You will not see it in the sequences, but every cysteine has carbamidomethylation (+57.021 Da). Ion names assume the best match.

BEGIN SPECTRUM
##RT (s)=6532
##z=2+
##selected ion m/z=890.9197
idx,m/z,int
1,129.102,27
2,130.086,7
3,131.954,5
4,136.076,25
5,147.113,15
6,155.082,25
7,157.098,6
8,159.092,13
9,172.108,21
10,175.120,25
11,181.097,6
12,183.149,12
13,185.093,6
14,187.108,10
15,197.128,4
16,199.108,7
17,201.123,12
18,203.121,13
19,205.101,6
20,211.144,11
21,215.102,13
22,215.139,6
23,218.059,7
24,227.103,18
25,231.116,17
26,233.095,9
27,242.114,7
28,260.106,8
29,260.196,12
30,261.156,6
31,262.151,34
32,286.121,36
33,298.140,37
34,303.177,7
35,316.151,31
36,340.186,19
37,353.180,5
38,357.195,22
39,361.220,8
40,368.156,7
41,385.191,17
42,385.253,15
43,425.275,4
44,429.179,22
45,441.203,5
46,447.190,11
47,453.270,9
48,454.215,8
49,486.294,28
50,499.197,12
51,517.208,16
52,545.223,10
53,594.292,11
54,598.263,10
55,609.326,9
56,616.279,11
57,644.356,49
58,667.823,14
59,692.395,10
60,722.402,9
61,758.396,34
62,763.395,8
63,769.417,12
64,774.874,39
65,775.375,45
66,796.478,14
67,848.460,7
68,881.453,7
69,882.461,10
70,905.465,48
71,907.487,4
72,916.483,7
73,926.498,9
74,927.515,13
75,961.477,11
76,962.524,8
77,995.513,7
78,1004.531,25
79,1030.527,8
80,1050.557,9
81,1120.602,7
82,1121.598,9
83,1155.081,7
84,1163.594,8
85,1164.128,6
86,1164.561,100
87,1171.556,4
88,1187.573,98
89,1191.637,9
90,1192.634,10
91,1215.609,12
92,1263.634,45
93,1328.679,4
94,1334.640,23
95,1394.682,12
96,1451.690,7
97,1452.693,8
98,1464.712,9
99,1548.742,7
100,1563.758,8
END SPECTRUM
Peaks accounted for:
y1 +R 175.120
y3 +PL 385.253
y8 961.477
y10 +PE 1187.573
y10^2+ 594.292
y11 +F 1334.640
y11^2+ 667.823
b2 +DV 215.102
b3 +T 316.151
b4 +M 447.190
b3-18 298.140
b4-18 429.179
a2 187.108
int(LEP) 340.186
int(LEPL) 453.270
Proposed peptide: DVTMFPESCSLEPLR
Chance of being right: 90%
Modified residues: only the fixed ones
Mass error: +4.3 ppm
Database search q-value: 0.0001
From protein: Phospholipid/glycerol acyltransferase domain-containing protein (NEMVEDRAFT_v1g238471, A7RI88)
Neutral mass: 1779.825 Da
Order not shown by the fragments: D1-V2, P6-E7, S8-E12, P13-L14
Looks chimeric with: SGSPGMVCVFNPWVSR (2+), giving y2 262.151, y3 361.220, b6 517.208, b7 616.279, y5 644.356, y6 758.396, y7 905.465, y8 1004.531, y9 1164.561, y10 1263.634, y12 1451.690, y13 1548.742

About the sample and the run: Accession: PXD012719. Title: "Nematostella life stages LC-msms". Sampled organism(s): Nematostella vectensis. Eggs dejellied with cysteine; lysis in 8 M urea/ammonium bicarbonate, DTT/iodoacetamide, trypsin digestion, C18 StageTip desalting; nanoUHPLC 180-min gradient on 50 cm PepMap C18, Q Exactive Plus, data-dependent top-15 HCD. Digested with trypsin. How were the ions fragmented? By HCD.